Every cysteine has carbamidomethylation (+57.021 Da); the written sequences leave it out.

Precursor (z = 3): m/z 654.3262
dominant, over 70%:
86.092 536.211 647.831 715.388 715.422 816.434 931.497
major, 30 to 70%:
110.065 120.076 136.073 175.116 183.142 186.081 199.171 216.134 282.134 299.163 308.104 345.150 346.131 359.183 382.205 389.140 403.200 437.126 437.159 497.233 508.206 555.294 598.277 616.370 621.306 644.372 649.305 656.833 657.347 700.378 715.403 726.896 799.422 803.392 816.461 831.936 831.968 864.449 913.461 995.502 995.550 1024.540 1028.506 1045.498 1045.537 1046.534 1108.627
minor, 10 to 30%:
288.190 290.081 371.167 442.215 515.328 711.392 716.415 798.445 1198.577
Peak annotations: 175.116 y1+, 515.328 y4+, 644.372 y5+, 715.403 y6+, 816.461 y7+, 931.497 y8+, 1045.537 y9+, 308.104 b2+, 536.211 b4+, 649.305 b5+, 798.445 y7-H2O+, 799.422 y7-NH3+, 913.461 y8-H2O+, 1028.506 y9-NH3+, 647.831 y12-H2O++, 621.306 a5+, 382.205 int. PGLN, 497.233 int. PGLND, 598.277 int. PGLNDT
Leading candidate: FCEVIPGLNDTAENLLR (99%)
Mods: only the fixed ones
Theoretical neutral mass: 1959.9724 Da
Precursor error: -8.0 ppm
Matched intensity: 33%
Cleavages seen: 10 of 16
Taxon: Homo sapiens
Precursor neutral mass: 1959.957 Da
Order not shown by the fragments: F1-C2, E3-V4, P6-L8, N14-L16

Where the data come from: The sample derives from Homo sapiens. Tryptic digest of 4 µg cell lysate injected directly onto a 2 m, 100 µm i.d. monolithic silica C18 capillary column; 8 h gradient at 500 nL/min; TripleTOF 5600; triplicate measurements. Experimental condition: strain: induced pluripotent stem cell line 606A1, passage 46; material: cell lysate. The digestion used trypsin. Which instrument? TripleTOF 5600.